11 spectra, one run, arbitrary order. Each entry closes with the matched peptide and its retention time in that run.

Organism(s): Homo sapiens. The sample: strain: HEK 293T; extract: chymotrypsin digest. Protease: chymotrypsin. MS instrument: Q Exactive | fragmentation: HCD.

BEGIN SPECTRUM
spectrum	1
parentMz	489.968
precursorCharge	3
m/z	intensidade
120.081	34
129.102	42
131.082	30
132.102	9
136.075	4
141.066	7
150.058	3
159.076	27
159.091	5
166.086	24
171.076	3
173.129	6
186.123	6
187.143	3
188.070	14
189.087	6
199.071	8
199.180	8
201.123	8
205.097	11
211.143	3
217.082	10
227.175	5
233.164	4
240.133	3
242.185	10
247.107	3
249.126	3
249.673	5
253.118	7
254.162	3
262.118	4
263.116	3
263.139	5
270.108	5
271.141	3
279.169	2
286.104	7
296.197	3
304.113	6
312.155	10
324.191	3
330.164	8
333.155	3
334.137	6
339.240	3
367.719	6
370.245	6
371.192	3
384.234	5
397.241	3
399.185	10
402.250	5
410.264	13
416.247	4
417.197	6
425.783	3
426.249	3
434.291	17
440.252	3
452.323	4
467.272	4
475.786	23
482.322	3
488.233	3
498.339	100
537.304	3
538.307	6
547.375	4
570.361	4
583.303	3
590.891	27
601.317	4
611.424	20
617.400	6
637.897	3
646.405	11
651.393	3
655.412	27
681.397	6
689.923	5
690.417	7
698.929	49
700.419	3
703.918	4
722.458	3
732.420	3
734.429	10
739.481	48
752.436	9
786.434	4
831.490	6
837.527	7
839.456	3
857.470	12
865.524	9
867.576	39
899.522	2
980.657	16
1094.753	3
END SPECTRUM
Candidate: ASESLIKQIPRIL
Conf.: very strong
Fragment annotation: 131.082 is a2; 132.102 is y1; 141.066 is b2-H2O; 159.076 is b2; 173.129 is int SL-CO; 189.087 is int SE-CO; 199.071 is int SE-H2O; 201.123 is int SL; 211.143 is int IP; 217.082 is int SE; 227.175 is y2-H2O; 242.185 is int IK; 249.673 is y4²⁺; 254.162 is int PR; 270.108 is b3-H2O; 286.104 is int SES-H2O; 304.113 is int SES; 312.155 is int ESL-H2O; 330.164 is int ESL; 370.245 is y6²⁺; 417.197 is int SESL; 425.783 is y7-NH3²⁺; 434.291 is y7²⁺; 482.322 is y8-NH3²⁺; 488.233 is b5; 498.339 is y4; 547.375 is y9²⁺; 583.303 is b6-H2O; 590.891 is y10²⁺; 601.317 is b6; 611.424 is y5; 646.405 is y11-H2O²⁺; 655.412 is y11²⁺; 689.923 is y12-H2O²⁺; 690.417 is y12-NH3²⁺; 698.929 is y12²⁺; 722.458 is y6-NH3; 739.481 is y6; 839.456 is b8-H2O; 857.470 is b8; 867.576 is y7; 980.657 is y8
RT: 49.9 min

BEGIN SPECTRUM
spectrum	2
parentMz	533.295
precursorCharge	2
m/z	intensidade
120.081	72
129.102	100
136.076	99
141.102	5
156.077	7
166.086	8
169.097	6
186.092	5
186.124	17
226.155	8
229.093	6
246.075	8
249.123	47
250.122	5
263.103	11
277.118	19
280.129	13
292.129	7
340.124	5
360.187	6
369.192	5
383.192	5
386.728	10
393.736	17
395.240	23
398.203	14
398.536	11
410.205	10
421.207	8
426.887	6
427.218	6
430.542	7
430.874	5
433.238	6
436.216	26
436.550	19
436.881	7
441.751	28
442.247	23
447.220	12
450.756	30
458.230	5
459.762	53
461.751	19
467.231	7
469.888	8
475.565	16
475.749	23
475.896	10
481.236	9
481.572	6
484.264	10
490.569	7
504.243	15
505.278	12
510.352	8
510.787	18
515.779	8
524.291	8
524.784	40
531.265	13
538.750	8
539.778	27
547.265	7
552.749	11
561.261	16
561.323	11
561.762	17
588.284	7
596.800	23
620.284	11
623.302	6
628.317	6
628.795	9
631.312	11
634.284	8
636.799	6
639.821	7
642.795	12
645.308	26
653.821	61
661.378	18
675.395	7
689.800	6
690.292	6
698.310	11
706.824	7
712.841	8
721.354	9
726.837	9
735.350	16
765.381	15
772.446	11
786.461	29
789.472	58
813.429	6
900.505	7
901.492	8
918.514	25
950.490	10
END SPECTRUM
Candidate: FEKRPKNF
Conf.: very strong
Fragment annotation: 120.081 is Imm-F; 166.086 is y1; 249.123 is a2; 263.103 is y2-NH3; 277.118 is b2; 280.129 is y2; 386.728 is y6-NH3²⁺; 393.736 is b6²⁺; 395.240 is y6²⁺; 441.751 is b7-H2O²⁺; 442.247 is b7-NH3²⁺; 450.756 is b7²⁺; 459.762 is y7²⁺; 505.278 is y4; 510.352 is int KRPK; 524.291 is precursor-H2O²⁺; 524.784 is precursor-NH3²⁺; 661.378 is y5; 772.446 is y6-NH3; 786.461 is b6; 789.472 is y6; 900.505 is b7; 901.492 is y7-NH3; 918.514 is y7
RT: 20.8 min

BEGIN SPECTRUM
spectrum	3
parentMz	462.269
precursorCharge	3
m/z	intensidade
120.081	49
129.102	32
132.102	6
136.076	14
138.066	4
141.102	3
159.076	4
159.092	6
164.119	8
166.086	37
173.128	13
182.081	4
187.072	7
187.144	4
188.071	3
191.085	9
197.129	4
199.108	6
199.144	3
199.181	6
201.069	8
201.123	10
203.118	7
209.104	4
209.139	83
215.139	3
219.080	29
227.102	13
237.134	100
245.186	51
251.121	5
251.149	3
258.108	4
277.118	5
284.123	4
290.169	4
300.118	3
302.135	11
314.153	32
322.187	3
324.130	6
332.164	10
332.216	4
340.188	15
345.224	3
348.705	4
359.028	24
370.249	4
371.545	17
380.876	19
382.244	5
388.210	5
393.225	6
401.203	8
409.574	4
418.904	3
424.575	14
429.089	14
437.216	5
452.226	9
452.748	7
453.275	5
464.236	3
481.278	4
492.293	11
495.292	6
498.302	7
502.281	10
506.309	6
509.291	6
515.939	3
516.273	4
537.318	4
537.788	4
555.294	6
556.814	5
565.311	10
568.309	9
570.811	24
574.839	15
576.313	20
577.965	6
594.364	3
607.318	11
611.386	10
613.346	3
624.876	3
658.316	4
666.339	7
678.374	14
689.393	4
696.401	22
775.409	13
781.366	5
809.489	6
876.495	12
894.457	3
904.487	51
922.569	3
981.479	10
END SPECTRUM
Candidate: HVPELIKDAHLL
Conf.: very strong
Fragment annotation: 132.102 is y1; 209.139 is a2; 237.134 is b2; 245.186 is y2; 322.187 is int AHL; 324.130 is int DAH; 340.188 is y6-NH3²⁺; 348.705 is y6²⁺; 382.244 is y3; 437.216 is int DAHL; 452.226 is int KDAH; 502.281 is b9²⁺; 568.309 is y5; 570.811 is b10²⁺; 574.839 is y10²⁺; 576.313 is b5; 689.393 is b6; 696.401 is y6; 809.489 is y7; 922.569 is y8
Another precursor seems to contribute: FMKSIDC(+57.02)IRAF/3 at m/z 463.23, with 166.086 is y1; 393.225 is y3; 506.309 is y4; 666.339 is y5; 781.366 is y6; 981.479 is y8
RT: 43.4 min

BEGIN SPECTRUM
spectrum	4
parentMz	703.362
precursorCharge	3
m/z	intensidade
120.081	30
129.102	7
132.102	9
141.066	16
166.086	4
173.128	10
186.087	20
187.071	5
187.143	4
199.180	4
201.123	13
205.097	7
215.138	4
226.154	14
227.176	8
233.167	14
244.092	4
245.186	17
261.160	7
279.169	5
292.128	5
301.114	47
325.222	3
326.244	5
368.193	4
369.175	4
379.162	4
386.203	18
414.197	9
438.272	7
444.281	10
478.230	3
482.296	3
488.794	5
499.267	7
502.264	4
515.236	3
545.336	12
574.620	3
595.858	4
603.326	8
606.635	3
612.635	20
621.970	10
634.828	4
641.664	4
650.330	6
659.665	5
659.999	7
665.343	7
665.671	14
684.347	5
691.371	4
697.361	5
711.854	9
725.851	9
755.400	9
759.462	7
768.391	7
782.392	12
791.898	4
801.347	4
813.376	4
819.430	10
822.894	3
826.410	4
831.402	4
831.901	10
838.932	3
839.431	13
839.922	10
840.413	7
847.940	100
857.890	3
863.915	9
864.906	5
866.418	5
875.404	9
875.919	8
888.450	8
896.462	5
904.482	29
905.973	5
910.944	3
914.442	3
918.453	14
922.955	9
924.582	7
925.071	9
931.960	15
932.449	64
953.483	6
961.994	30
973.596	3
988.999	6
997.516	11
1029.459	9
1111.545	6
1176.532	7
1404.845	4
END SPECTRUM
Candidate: GGADIGQQIRDLERGC(+57.02)HLL
Conf.: very strong
Fragment annotation: 132.102 is y1; 186.087 is b3; 187.071 is int AD; 227.176 is y2-H2O; 244.092 is int GAD; 245.186 is y2; 301.114 is b4; 386.203 is a5; 414.197 is b5; 499.267 is y8²⁺; 634.828 is y10²⁺; 641.664 is y16³⁺; 665.343 is y17³⁺; 665.671 is y17³⁺ iso1; 684.347 is y18³⁺; 691.371 is y11²⁺; 697.361 is precursor-H2O³⁺; 755.400 is y6; 819.430 is y13²⁺; 838.932 is y14-H2O²⁺; 839.431 is y14-NH3²⁺; 840.413 is b9; 847.940 is y14²⁺; 863.915 is b16²⁺; 904.482 is y15²⁺; 932.449 is b17²⁺; 953.483 is y16-NH3²⁺; 961.994 is y16²⁺; 997.516 is y8; 1111.545 is b11
RT: 50.0 min

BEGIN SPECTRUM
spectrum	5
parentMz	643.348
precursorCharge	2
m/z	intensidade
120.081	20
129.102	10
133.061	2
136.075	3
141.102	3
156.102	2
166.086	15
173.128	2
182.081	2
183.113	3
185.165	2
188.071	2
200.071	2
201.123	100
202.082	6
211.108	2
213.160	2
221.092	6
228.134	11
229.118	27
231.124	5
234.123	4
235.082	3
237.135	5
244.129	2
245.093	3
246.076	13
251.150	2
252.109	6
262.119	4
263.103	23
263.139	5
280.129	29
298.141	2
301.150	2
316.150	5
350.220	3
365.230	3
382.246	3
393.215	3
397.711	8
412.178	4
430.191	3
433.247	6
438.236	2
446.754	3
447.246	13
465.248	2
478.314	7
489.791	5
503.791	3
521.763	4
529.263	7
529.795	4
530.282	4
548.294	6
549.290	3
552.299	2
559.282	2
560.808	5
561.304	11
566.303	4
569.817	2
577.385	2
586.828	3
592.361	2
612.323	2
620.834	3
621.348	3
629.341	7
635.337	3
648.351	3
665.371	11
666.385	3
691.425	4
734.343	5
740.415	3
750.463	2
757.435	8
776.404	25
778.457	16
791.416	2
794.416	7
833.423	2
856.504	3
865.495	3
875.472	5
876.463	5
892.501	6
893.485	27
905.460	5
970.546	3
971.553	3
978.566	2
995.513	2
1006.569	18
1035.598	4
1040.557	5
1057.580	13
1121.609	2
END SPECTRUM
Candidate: DISNVKHVINF
Conf.: very strong
Fragment annotation: 120.081 is Imm-F; 166.086 is y1; 185.165 is int VI-CO; 201.123 is a2; 202.082 is int SN; 211.108 is b2-H2O; 213.160 is int VI; 228.134 is int IN; 229.118 is b2; 237.135 is int HV; 262.119 is y2-H2O; 263.103 is y2-NH3; 280.129 is y2; 298.141 is b3-H2O; 301.150 is int SNV; 316.150 is b3; 350.220 is int HVI; 365.230 is int VKH; 393.215 is y3; 397.711 is b7²⁺; 412.178 is b4-H2O; 430.191 is b4; 438.236 is b8-H2O²⁺; 447.246 is b8²⁺; 478.314 is int KHVI; 503.791 is b9²⁺; 529.263 is b5; 552.299 is b10-NH3²⁺; 560.808 is b10²⁺; 629.341 is y5; 740.415 is y6-NH3; 757.435 is y6; 776.404 is b7-H2O; 794.416 is b7; 856.504 is y7; 875.472 is b8-H2O; 876.463 is b8-NH3; 893.485 is b8; 970.546 is y8; 971.553 is y8 iso1; 1006.569 is b9; 1040.557 is y9-NH3; 1057.580 is y9
RT: 41.8 min

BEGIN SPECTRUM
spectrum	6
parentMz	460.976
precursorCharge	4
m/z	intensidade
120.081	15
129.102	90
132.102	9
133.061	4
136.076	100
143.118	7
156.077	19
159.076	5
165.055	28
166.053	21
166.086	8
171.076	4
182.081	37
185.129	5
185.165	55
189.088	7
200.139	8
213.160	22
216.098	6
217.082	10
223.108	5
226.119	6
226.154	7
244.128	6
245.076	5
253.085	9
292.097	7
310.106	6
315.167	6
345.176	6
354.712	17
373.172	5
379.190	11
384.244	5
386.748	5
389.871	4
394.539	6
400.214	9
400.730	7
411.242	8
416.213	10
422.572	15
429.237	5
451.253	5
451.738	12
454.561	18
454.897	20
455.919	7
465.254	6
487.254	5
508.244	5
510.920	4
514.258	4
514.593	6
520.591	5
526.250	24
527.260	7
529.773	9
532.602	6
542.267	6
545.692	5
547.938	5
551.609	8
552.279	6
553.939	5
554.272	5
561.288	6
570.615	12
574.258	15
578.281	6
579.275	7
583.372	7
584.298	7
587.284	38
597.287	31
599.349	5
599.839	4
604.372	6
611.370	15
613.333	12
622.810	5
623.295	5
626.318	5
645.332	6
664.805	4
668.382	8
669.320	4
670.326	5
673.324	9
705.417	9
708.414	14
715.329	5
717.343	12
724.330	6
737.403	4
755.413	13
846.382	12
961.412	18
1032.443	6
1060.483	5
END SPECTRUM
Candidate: IVKKSEDEEDAAKDTY
Conf.: very strong
Fragment annotation: 136.076 is Imm-Y; 182.081 is y1; 185.165 is a2; 213.160 is b2; 315.167 is int AKD; 345.176 is int KSE; 400.730 is b7²⁺; 416.213 is int AKDT; 465.254 is b8²⁺; 508.244 is y4-H2O; 526.250 is y4; 529.773 is b9²⁺; 553.939 is b15³⁺; 554.272 is b15³⁺ iso1; 578.281 is b10-H2O²⁺; 579.275 is y5-H2O; 587.284 is b10²⁺; 597.287 is y5; 622.810 is b11²⁺
RT: 21.5 min

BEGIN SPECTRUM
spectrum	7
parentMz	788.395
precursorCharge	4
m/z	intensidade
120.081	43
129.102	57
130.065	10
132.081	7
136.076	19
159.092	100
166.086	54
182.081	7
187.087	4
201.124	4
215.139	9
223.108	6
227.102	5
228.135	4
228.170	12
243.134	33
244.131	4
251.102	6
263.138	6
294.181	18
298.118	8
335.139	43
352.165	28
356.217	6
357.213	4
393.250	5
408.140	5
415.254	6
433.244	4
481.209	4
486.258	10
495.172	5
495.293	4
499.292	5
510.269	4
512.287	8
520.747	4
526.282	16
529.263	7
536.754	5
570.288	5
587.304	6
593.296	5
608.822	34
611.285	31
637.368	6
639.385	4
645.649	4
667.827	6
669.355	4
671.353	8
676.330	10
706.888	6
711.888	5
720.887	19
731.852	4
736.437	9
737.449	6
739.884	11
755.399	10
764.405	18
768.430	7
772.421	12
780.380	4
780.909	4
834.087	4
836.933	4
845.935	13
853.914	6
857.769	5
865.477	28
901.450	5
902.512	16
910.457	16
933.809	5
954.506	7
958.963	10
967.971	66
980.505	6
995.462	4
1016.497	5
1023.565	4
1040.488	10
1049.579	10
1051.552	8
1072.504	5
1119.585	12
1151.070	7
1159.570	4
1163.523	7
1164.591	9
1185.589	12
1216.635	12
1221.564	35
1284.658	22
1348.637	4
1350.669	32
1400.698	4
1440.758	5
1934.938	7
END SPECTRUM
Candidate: LDKETGKPKGDATVSYEDPPTAKAAVEWF
Conf.: very strong
Fragment annotation: 120.081 is Imm-F; 136.076 is Imm-Y; 159.092 is Imm-W; 166.086 is y1; 201.124 is a2; 223.108 is int SY-CO; 244.131 is int DK; 251.102 is int SY; 352.165 is y2; 357.213 is b3; 408.140 is int YED; 481.209 is y3; 486.258 is b4; 495.172 is int SYED; 495.293 is int PPTAK; 499.292 is b9²⁺; 570.288 is int PKGDAT; 587.304 is b5; 608.822 is y11²⁺; 645.649 is b18³⁺; 671.353 is b13²⁺; 711.888 is b14-H2O²⁺; 720.887 is b14²⁺; 755.399 is b7-NH3; 764.405 is b15²⁺; 772.421 is b7; 834.087 is b24³⁺; 836.933 is b16-H2O²⁺; 845.935 is b16²⁺; 857.769 is b25³⁺; 901.450 is b17-H2O²⁺; 910.457 is b17²⁺; 933.809 is b27³⁺; 958.963 is b18-H2O²⁺; 967.971 is b18²⁺; 1016.497 is b19²⁺; 1040.488 is y19-NH3²⁺; 1119.585 is y10; 1151.070 is b22²⁺; 1216.635 is y11; 1440.758 is b14; 1934.938 is b18
RT: 44.4 min

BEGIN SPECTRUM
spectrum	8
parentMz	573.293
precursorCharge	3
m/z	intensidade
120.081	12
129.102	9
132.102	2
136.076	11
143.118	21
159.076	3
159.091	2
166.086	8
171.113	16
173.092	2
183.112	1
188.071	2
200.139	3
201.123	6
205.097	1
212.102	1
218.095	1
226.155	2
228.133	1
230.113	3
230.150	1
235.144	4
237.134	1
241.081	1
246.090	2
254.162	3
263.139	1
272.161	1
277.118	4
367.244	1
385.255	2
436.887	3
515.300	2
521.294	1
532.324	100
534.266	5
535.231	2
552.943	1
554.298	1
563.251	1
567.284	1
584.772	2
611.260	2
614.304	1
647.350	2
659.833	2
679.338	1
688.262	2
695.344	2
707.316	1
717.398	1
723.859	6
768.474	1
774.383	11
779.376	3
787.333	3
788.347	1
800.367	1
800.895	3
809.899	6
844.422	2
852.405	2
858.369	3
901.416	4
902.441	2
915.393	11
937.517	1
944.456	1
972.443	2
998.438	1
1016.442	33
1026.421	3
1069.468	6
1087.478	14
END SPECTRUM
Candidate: VATGAVRDWDDPRLF
Conf.: very strong
Fragment annotation: 120.081 is Imm-F; 143.118 is a2; 159.076 is int TG; 159.091 is Imm-W; 166.086 is y1; 171.113 is b2; 173.092 is int AT; 212.102 is int ATG-H2O; 228.133 is int GAV; 230.113 is int ATG; 254.162 is int PR; 272.161 is b3; 367.244 is int PRL; 515.300 is y4-NH3; 532.324 is y4; 567.284 is precursor-H2O³⁺; 584.772 is b11-H2O²⁺; 647.350 is y5; 659.833 is y10²⁺; 695.344 is y11²⁺; 723.859 is y12²⁺; 774.383 is y13²⁺; 800.895 is y14-H2O²⁺; 809.899 is y14²⁺
RT: 46.8 min

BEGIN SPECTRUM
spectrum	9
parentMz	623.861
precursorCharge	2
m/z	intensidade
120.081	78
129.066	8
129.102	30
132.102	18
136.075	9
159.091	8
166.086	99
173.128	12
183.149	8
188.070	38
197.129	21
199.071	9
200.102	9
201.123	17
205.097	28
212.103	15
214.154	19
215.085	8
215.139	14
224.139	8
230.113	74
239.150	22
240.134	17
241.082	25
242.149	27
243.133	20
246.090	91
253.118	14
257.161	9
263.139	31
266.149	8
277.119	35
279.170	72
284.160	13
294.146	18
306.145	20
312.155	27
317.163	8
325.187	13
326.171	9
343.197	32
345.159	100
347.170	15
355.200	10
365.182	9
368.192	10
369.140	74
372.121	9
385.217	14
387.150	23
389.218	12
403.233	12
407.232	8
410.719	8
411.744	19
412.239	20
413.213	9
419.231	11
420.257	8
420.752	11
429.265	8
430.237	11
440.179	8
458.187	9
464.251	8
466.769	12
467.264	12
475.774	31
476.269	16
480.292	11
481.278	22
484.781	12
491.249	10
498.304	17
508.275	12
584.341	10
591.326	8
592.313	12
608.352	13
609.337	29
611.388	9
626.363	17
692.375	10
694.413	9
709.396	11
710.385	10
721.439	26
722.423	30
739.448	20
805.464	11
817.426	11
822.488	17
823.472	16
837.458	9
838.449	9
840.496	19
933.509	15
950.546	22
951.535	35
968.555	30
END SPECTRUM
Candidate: QKQIQITQLF
Conf.: very strong
Fragment annotation: 120.081 is Imm-F; 166.086 is y1; 239.150 is b2-H2O; 240.134 is b2-NH3; 257.161 is b2; 279.170 is y2; 325.187 is int QIT-H2O; 343.197 is int QIT; 368.192 is b3-NH3; 385.217 is b3; 389.218 is y3-H2O; 407.232 is y3; 411.744 is b7-H2O²⁺; 412.239 is b7-NH3²⁺; 420.752 is b7²⁺; 475.774 is b8-H2O²⁺; 476.269 is b8-NH3²⁺; 480.292 is b4-H2O; 481.278 is b4-NH3; 484.781 is b8²⁺; 491.249 is y4-NH3; 498.304 is b4; 508.275 is y4; 608.352 is b5-H2O; 609.337 is b5-NH3; 626.363 is b5; 721.439 is b6-H2O; 722.423 is b6-NH3; 739.448 is b6; 822.488 is b7-H2O; 823.472 is b7-NH3; 840.496 is b7; 950.546 is b8-H2O; 951.535 is b8-NH3; 968.555 is b8
RT: 50.7 min

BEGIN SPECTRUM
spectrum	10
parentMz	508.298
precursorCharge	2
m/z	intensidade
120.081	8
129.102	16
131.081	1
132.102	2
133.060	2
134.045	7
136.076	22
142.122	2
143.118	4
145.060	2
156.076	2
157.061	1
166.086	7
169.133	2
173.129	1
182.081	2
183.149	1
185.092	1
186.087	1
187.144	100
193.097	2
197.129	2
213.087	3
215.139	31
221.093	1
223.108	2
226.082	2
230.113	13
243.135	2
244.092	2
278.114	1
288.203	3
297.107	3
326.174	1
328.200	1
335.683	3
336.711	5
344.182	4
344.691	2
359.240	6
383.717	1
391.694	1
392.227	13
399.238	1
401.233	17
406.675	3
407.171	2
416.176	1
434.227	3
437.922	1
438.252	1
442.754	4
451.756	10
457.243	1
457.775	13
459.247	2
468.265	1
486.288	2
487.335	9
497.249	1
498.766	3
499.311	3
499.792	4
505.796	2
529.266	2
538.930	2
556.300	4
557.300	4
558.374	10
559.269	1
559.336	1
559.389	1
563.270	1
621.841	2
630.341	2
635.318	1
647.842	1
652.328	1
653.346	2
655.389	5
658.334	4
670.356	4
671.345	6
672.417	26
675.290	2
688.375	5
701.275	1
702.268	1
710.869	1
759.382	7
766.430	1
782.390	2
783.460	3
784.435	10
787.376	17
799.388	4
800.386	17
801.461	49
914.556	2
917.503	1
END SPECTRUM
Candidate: TLENAKARL
Conf.: very strong
Fragment annotation: 132.102 is y1; 186.087 is int NA; 187.144 is a2; 197.129 is b2-H2O; 215.139 is b2; 226.082 is int EN-H2O; 243.135 is int LE; 244.092 is int EN; 288.203 is y2; 326.174 is b3-H2O; 328.200 is y6-NH3²⁺; 336.711 is y6²⁺; 344.182 is b3; 359.240 is y3; 392.227 is y7-H2O²⁺; 401.233 is y7²⁺; 442.754 is b8²⁺; 457.775 is y8²⁺; 487.335 is y4; 499.792 is precursor-NH3²⁺; 529.266 is b5; 558.374 is y5; 655.389 is y6-NH3; 672.417 is y6; 784.435 is y7-NH3; 801.461 is y7
RT: 24.9 min

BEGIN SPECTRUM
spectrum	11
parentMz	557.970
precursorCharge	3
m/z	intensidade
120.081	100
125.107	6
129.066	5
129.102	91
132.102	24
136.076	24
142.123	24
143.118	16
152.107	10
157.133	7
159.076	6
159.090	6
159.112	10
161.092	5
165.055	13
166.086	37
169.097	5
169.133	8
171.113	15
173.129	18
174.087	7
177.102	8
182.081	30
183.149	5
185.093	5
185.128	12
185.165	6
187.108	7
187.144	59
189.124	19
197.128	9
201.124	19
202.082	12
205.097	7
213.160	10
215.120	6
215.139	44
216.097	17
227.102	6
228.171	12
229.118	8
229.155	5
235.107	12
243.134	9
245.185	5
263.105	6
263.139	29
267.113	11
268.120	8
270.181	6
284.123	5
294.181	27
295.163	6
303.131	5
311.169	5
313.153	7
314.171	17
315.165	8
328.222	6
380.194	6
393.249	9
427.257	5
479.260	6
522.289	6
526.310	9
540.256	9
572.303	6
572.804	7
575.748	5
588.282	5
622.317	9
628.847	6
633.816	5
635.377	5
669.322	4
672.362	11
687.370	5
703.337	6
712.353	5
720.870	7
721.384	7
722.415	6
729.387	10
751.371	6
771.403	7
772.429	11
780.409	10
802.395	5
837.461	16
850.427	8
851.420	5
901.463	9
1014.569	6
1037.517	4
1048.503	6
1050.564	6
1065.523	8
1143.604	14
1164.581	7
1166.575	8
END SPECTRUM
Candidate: LTNSLELEHIEVKF
Conf.: very strong
Fragment annotation: 120.081 is Imm-F; 166.086 is y1; 187.144 is a2; 197.128 is y3²⁺; 215.139 is b2; 294.181 is y2; 303.131 is int TNS; 311.169 is b3-H2O; 315.165 is int NSL; 380.194 is int LEH; 393.249 is y3; 479.260 is int HIEV; 522.289 is y4; 572.303 is y9²⁺; 572.804 is y9²⁺ iso1; 628.847 is y10²⁺; 635.377 is y5; 672.362 is y11²⁺; 720.870 is y12-NH3²⁺; 729.387 is y12²⁺; 771.403 is y13-NH3²⁺; 772.429 is y6; 1014.569 is y8; 1037.517 is b9; 1143.604 is y9
RT: 50.1 min